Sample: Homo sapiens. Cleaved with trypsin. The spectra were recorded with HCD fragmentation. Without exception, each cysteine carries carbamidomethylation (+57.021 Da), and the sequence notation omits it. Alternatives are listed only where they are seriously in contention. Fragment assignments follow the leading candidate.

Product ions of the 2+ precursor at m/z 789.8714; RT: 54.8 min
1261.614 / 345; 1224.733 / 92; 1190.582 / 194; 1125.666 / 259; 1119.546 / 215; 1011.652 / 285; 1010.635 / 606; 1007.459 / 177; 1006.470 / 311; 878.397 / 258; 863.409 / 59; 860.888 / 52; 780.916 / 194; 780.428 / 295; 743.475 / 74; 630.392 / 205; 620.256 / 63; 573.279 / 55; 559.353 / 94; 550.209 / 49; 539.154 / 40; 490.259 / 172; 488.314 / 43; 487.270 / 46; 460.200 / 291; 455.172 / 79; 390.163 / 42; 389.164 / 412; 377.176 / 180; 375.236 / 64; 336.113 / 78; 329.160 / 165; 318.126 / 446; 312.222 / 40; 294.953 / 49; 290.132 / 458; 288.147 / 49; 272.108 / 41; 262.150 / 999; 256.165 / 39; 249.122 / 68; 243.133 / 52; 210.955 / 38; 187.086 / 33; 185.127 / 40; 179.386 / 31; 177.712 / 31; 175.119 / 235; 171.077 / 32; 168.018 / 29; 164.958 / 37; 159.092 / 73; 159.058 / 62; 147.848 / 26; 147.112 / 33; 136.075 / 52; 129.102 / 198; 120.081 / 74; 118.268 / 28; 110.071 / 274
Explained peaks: 175.119: y1 +R, 262.150: y2 +S, 377.176: y3 +N[Deamidated], 490.259: y4 +I, 878.397: y7 +SWD, 1119.546: y9 +IQ, 1190.582: y10 +A, 1261.614: y11 +A, 318.126: b2 +MW, 389.164: b3 +A, 460.200: b4 +A, 573.279: b5 +I, 290.132: a2, 185.127: int. AI, 256.165: int. AAI, 329.160: int. WAA, 159.092: imm(W)
Shortlist:
  MWAAIQSWDIN[Deamidated]SR - 99%
Mods: deamidation on N11 | Formula: C70H103N19O21S | Monoisotopic mass: 1577.7297 Da | Cleavages seen: 9 of 12 | Source protein: Protein zer-1 homolog (ZER1, Q7Z7L7) | Position in protein: 663-675 | Order not fixed by the main ion series: M1-W2, S7-D9